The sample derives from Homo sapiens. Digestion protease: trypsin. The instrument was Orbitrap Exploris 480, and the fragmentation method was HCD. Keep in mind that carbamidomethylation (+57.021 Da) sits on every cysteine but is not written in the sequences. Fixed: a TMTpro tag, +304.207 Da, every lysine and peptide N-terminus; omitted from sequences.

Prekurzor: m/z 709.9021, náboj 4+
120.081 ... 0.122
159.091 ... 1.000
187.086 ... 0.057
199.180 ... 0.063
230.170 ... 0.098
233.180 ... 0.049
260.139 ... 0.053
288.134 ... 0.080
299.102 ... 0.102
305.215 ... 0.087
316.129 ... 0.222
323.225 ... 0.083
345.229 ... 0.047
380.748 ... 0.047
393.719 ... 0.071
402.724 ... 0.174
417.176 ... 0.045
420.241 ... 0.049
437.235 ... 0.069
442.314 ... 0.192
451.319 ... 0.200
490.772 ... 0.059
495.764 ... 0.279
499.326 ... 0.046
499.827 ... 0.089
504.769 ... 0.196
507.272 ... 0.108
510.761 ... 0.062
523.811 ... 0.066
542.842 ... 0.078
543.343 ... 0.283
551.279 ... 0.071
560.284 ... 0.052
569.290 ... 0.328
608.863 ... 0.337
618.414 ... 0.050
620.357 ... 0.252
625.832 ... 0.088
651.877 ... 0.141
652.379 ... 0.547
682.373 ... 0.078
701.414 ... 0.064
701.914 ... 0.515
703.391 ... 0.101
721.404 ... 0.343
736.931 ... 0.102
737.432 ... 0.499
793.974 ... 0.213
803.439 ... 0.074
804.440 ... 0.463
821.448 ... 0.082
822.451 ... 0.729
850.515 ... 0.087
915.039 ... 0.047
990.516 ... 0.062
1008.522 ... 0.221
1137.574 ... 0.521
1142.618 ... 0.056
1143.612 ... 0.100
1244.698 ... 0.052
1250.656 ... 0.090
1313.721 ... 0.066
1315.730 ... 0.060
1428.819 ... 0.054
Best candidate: DSITTWEILAVSMSDKK
Conf.: very strong, 99%
Alternative assignments: none
PTMs: only the fixed ones
Elemental formula: C108[13C]21H213N23[15N]6O38S
Error: -2.8 ppm
Cleavages seen: 16 of 16
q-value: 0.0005
Organism: Homo sapiens
Peaks accounted for: 451.319 (y1), 442.314 (y2^2), 499.827 (y3^2), 543.343 (y4^2), 608.863 (y5^2), 652.379 (y6^2), 701.914 (y7^2), 737.432 (y8^2), 793.974 (y9^2), 850.515 (y10^2), 915.039 (y11^2), 420.241 (b1), 507.272 (b2), 620.357 (b3), 721.404 (b4), 822.451 (b5), 1008.522 (b6), 1137.574 (b7), 1250.656 (b8), 703.391 (b4-18), 804.440 (b5-18), 990.516 (b6-18), 260.139 (int TW-28), 288.134 (int TW), 316.129 (int WE), 417.176 (int TWE), 159.091 (Imm-W), 305.215 (tag ion)